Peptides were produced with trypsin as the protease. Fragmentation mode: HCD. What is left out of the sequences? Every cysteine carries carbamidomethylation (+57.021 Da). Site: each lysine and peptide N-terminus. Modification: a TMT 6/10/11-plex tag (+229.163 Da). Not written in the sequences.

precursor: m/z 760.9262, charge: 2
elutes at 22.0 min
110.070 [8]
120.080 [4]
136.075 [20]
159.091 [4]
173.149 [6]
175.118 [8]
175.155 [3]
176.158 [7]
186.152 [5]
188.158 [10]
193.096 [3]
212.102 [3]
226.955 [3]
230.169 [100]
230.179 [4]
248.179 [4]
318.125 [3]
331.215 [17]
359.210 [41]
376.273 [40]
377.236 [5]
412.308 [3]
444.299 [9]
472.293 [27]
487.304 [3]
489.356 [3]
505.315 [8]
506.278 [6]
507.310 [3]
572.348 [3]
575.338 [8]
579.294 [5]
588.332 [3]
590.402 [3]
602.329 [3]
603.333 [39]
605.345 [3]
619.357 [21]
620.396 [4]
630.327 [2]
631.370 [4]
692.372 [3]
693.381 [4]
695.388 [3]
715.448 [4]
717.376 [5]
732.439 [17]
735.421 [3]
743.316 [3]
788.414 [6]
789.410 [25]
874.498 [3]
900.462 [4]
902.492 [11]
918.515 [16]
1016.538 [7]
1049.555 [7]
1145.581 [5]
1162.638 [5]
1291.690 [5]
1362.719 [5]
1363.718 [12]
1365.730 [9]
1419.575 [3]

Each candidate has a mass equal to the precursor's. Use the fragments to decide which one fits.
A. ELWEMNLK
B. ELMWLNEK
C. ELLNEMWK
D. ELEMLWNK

Answer: B (ELMWLNEK). Counting the matched b and y ions gives 7 for A, 14 for B, 6 for C and 6 for D.

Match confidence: almost certain, 99%
What each peak is: 159.091 (imm. W); 230.169 (cleaved tag); 318.125 (int. MW); 331.215 (a1); 359.210 (b1); 376.273 (y1); 444.299 (a2); 472.293 (b2); 487.304 (y2-H2O); 505.315 (y2); 575.338 (a3); 602.329 (y3-NH3); 603.333 (b3); 619.357 (y3); 732.439 (y4); 789.410 (b4); 874.498 (a5); 902.492 (b5); 918.515 (y5); 1016.538 (b6); 1049.555 (y6); 1145.581 (b7); 1162.638 (y7)